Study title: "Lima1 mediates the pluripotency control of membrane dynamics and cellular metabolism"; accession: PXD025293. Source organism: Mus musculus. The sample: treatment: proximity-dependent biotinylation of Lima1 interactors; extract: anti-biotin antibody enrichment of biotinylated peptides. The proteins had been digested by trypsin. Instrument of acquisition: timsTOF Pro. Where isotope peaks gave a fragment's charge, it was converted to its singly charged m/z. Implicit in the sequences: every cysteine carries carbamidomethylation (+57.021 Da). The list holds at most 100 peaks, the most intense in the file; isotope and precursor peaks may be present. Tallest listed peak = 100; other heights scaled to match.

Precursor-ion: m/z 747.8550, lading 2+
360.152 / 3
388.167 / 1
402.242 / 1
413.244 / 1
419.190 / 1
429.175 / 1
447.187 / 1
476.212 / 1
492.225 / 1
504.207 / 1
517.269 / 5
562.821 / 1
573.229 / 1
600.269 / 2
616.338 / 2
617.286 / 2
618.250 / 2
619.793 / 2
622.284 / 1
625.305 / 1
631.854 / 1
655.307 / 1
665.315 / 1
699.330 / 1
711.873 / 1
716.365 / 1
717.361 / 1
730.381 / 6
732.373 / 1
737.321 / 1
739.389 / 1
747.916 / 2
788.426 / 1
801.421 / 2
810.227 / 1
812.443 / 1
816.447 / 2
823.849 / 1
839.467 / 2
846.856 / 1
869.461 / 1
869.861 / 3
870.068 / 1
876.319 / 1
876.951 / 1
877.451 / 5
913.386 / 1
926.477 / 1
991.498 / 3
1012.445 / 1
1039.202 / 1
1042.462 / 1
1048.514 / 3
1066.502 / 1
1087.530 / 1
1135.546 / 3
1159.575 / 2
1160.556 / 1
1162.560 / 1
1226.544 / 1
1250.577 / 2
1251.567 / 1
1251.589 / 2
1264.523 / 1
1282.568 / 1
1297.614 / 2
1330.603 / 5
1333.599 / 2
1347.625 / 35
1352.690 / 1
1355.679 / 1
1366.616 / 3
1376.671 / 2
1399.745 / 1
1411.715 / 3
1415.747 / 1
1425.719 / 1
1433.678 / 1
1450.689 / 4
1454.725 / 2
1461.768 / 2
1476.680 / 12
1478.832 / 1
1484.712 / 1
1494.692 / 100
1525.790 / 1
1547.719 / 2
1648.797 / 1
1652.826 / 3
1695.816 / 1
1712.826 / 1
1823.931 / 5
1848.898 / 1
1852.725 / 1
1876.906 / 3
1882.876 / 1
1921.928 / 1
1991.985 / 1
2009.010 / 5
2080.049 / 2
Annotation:
m/z 402.24: y3
m/z 517.27: y4
m/z 616.34: y5
m/z 730.38: y6
m/z 877.45: y7
m/z 991.50: y8
m/z 1048.51: y9
m/z 1135.55: y10
m/z 1250.58: y11
m/z 1347.63: y12
m/z 360.15: b3
m/z 447.19: b4
m/z 504.21: b5
m/z 618.25: b6
m/z 1330.60: y12-NH3
m/z 665.32: y12-H2O^2
m/z 429.18: b4-H2O
m/z 419.19: a4
m/z 476.21: a5
m/z 1494.69: precursor
m/z 1251.59: y11 iso1
Best candidate: FPDSGNFNVDNIR
Conf.: almost certain
Other possibilities: none in contention
Formula: C65H95N19O22 | Calculated mass: 1493.6899 Da | Error: +3.7 ppm | Cleavages seen: 10 of 12 | Order not shown by the fragments: N11-R13